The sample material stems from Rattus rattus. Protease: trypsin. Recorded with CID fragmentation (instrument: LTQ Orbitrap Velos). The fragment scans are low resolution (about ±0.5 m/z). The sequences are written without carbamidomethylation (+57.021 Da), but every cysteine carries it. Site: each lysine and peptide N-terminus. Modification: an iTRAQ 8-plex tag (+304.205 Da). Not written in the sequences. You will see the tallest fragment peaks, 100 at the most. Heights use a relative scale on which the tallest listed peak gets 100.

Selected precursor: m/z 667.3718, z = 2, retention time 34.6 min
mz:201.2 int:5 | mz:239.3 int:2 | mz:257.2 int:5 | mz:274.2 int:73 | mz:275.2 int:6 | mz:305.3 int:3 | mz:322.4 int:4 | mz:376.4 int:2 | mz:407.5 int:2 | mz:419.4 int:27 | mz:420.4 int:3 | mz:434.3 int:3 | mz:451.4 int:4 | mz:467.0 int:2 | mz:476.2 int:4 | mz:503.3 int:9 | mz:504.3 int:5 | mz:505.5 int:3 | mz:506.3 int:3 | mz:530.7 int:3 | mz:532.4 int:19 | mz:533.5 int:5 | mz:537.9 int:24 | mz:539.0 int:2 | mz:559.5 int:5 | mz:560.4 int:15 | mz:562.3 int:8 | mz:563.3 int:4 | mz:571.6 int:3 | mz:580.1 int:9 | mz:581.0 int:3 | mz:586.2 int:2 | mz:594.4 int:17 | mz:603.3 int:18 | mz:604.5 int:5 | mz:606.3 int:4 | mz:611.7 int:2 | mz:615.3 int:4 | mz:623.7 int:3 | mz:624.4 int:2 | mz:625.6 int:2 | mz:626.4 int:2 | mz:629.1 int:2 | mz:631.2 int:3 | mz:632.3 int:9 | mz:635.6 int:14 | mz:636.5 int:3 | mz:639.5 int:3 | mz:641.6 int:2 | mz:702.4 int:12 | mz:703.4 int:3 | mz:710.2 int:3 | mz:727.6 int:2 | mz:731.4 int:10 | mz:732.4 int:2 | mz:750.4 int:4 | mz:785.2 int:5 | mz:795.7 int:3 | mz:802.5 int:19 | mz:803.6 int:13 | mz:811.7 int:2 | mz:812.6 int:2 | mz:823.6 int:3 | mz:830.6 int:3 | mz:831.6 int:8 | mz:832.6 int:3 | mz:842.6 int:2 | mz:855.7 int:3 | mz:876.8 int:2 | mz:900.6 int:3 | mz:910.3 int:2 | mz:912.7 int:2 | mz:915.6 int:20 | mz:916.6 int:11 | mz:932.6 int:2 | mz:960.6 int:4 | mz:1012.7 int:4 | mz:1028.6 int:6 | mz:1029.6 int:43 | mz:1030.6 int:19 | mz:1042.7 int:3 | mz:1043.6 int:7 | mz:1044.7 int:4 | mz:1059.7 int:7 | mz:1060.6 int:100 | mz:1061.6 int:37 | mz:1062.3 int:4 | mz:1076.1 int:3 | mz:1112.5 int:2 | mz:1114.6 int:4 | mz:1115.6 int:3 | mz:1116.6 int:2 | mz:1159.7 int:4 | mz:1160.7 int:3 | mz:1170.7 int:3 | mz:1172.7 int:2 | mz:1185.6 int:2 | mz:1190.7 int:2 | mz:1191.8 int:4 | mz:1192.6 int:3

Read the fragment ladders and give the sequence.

Precursor neutral mass is 1332.729 Da (m/z 667.3718, charge state 2+).

Stepping through the y ions from the C-terminus, beginning from water plus a proton (19.018):
y2 274.2: +255.2 = a gap that may be R + V (this step gives no order)
y4 503.3: +229.1 = a gap that may be D + N, or Q + T (this step gives no order)
y5 632.3: +129.0 = E
y6 731.4: +99.1 = V
y7 802.5: +71.1 = A
y8 915.6: +113.1 = L/I
The whole peptide (MH+) lies 418.1 above the last y ion, matching N with the terminal +304.21

Here is the b series, read from the N-terminus and starting from a proton (1.007):
b1 419.4: +418.4 = N with the terminal +304.21
b2 532.4: +113.0 = L/I
b3 603.3: +70.9 = A
b4 702.4: +99.1 = V
b5 831.6: +129.2 = E
b7 1060.6: +229.0 = a gap that may be D + N, or Q + T (this step gives no order)
b8 1159.7: +99.1 = V
Delta mass, final b ion to full peptide (MH+ minus water): 156.0 = R

Putting the steps together: NLAVE(229.0 Da)VR. This is not a full sequence. Read L as L or I.

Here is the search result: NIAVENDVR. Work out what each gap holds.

The gap of 229.0 is ND, calculated 229.070.
Peptide mass: 1332.730 Da (calculated).

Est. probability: 99%
Fragment assignments: 274.2 y2, 419.4 b1, 420.4 b1 M+1, 503.3 y4, 532.4 b2, 533.5 b2 M+1, 603.3 b3, 604.5 b3 M+1, 632.3 y5, 702.4 b4, 703.4 b4 M+1, 731.4 y6, 732.4 y6 M+1, 802.5 y7, 803.6 y7 M+1, 831.6 b5, 832.6 b5 M+1, 915.6 y8, 916.6 y8 M+1, 1042.7 b7-H2O, 1043.6 b7-NH3, 1044.7 b7-NH3 M+1, 1060.6 b7, 1061.6 b7 M+1, 1159.7 b8, 1160.7 b8 M+1